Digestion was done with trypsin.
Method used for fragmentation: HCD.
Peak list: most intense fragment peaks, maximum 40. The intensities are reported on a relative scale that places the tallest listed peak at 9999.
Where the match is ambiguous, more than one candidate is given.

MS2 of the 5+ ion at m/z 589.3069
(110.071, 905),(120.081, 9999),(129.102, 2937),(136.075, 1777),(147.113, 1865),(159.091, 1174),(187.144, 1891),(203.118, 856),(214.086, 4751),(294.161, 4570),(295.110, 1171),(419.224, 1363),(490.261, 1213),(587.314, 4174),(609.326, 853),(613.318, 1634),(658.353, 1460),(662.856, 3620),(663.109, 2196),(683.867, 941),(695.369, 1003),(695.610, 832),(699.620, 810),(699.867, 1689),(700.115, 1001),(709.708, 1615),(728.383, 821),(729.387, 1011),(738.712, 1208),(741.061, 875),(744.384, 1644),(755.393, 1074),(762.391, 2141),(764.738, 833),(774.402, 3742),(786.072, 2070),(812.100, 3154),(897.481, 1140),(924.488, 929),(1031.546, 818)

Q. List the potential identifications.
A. FM[+15.9949]TLLGHSRPIWYVGRDPAAAPATGNK
Chance of being right: 99%

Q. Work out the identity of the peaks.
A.
110.071,imm H
120.081,imm F
129.102,y1-H2O
136.075,imm Y
147.113,y1
159.091,imm W
294.161,y6 2+
295.110,b2
419.224,y4
490.261,y5
587.314,y6
613.318,y13 2+
658.353,y7
662.856,y14 2+
709.708,y20 3+
728.383,b12 2+
729.387,y8
738.712,b19 3+
744.384,y15 2+
755.393,y21 3+
762.391,b20 3+
774.402,y22 3+
786.072,b21 3+
812.100,y23 3+
897.481,y10

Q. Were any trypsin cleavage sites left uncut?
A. The missed-cleavage count is 1, with no cut after R16.